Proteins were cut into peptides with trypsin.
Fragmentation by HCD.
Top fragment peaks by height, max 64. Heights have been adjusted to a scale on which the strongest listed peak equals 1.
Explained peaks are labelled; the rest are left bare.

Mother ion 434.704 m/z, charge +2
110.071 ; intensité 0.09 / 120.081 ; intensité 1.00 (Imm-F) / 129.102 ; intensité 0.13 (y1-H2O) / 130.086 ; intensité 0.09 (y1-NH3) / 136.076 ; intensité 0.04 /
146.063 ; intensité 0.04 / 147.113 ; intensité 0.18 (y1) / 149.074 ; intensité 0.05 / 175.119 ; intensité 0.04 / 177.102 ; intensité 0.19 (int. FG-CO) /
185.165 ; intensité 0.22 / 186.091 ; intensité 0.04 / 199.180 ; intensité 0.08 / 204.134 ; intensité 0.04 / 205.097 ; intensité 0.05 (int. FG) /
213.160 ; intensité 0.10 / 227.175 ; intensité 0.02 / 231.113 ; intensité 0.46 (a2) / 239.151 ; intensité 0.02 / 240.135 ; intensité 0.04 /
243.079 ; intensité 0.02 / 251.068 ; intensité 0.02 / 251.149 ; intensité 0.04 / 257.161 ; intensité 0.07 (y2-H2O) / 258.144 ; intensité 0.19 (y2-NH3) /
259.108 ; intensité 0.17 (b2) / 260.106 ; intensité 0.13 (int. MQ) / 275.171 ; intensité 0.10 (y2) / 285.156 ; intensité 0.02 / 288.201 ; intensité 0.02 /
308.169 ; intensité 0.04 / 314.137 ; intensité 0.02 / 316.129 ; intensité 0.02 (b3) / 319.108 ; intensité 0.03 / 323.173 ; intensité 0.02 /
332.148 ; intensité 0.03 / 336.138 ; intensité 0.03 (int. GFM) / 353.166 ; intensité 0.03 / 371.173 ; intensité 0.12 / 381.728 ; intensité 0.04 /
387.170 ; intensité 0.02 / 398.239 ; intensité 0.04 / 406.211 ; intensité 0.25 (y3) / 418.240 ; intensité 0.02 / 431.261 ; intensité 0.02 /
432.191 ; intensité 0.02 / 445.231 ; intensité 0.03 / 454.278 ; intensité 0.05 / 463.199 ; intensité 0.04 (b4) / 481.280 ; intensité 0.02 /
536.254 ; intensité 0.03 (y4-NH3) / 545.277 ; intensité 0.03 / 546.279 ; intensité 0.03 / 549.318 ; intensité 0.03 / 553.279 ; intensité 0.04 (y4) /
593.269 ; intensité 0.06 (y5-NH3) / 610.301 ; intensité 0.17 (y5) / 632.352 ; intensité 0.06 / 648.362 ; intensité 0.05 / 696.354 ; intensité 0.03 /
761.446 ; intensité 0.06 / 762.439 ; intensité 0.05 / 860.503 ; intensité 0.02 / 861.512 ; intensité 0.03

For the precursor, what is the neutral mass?
M = (m/z − 1.00728) × 2 = 867.393 Da.

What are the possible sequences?
[Gln->pyro-Glu]-QFGFMQK
Confidence: 0.99
Likely co-fragmented peptide: LLGNM[Oxidation]IVIVLGHHLGK [z=4] - y2 204.134, b2 227.175, b4 398.239, y4 454.278, b5 545.277, y6 648.362, y7 761.446